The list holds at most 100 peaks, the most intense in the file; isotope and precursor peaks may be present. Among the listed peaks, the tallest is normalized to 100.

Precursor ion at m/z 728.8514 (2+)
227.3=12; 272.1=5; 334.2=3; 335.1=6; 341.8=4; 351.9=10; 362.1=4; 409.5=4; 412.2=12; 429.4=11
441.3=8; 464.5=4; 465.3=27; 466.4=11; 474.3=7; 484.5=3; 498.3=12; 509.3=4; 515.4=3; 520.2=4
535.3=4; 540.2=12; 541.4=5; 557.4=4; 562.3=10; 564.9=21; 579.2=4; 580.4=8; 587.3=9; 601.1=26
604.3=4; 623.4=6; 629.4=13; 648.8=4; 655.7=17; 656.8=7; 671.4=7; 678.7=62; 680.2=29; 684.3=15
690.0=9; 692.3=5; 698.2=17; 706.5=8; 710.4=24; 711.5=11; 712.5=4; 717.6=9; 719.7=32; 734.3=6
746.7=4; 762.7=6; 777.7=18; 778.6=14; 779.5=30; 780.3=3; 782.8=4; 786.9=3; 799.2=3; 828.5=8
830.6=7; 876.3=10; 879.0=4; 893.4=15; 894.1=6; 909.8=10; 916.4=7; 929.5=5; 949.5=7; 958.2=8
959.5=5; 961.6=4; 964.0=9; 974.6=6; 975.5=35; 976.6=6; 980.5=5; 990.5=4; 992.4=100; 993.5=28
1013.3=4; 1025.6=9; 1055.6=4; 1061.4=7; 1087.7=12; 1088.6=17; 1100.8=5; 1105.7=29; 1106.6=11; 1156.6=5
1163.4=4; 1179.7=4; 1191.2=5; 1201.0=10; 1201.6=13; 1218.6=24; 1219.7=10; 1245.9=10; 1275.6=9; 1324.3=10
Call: GEYNTDVNVIIGY, probability 99%
PTMs: none; Formula: C65H97N15O23; Matched intensity: 45%; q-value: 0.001; Protein's organism: Acanthamoeba castellanii; Neutral mass: 1455.688 Da; Order not shown by the fragments: G1-D6
Assignments: 334.2: y3-H2O; 465.3: y4; 466.4: y4 M+1; 678.7: y6; 680.2: b6; 719.7: precursor-H2O++; 777.7: y7; 779.5: b7; 780.3: b7 M+1; 876.3: b8-NH3; 893.4: b8; 974.6: b9-H2O; 975.5: b9-NH3 or y9-H2O; 992.4: b9; 1087.7: b10-H2O; 1088.6: b10-NH3; 1105.7: b10; 1106.6: b10 M+1; 1201.6: b11-NH3; 1218.6: b11; 1219.7: b11 M+1; 1275.6: b12

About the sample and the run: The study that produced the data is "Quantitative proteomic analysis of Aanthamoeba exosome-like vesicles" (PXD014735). The sample material stems from Acanthamoeba castellanii. Protein digestion was performed with trypsin. The fragmentation method was CID, and the measurements were made on LTQ Orbitrap. Low-resolution MS/MS; allow 0.5 m/z on fragment masses.